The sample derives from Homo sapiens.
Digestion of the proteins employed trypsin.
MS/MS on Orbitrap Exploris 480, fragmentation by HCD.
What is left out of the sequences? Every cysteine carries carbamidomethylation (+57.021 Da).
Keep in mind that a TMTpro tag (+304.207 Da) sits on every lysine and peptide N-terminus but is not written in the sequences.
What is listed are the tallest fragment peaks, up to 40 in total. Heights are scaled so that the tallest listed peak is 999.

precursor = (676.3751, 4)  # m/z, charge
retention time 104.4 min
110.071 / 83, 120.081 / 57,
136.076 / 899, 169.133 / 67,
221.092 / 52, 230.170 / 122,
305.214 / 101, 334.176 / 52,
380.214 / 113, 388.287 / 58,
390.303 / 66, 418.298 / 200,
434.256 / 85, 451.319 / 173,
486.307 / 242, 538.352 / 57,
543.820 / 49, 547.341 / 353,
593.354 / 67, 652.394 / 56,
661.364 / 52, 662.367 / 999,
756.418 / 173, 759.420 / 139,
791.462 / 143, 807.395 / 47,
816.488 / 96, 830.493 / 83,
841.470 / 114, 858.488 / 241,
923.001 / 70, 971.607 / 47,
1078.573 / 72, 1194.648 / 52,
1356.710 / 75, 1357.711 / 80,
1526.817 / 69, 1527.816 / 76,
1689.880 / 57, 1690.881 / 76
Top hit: IEDPVYGIYYVDHINRK (firm)
PTMs: only the fixed ones; Monoisotopic mass: 2701.4725 Da; Error: -0.4 ppm; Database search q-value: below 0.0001; Observed mass: 2701.471 Da; Stretches of unproven order: H13-R16
Labelled peaks:
110.071 / 83 "immonium H", 120.081 / 57 "n/a",
136.076 / 899 "immonium Y", 169.133 / 67 "n/a",
221.092 / 52 "int. YG", 230.170 / 122 "n/a",
305.214 / 101 "cleaved tag", 334.176 / 52 "int. YGI",
380.214 / 113 "n/a", 388.287 / 58 "n/a",
390.303 / 66 "a1", 418.298 / 200 "b1",
434.256 / 85 "n/a", 451.319 / 173 "y1",
486.307 / 242 "y5^2", 538.352 / 57 "n/a",
543.820 / 49 "y6^2", 547.341 / 353 "b2",
593.354 / 67 "y7^2", 652.394 / 56 "n/a",
661.364 / 52 "n/a", 662.367 / 999 "b3",
756.418 / 173 "y9^2", 759.420 / 139 "b4",
791.462 / 143 "n/a", 807.395 / 47 "n/a",
816.488 / 96 "n/a", 830.493 / 83 "a5",
841.470 / 114 "y11^2", 858.488 / 241 "b5",
923.001 / 70 "y12^2", 971.607 / 47 "y5",
1078.573 / 72 "b7", 1194.648 / 52 "n/a",
1356.710 / 75 "n/a", 1357.711 / 80 "n/a",
1526.817 / 69 "n/a", 1527.816 / 76 "n/a",
1689.880 / 57 "n/a", 1690.881 / 76 "n/a"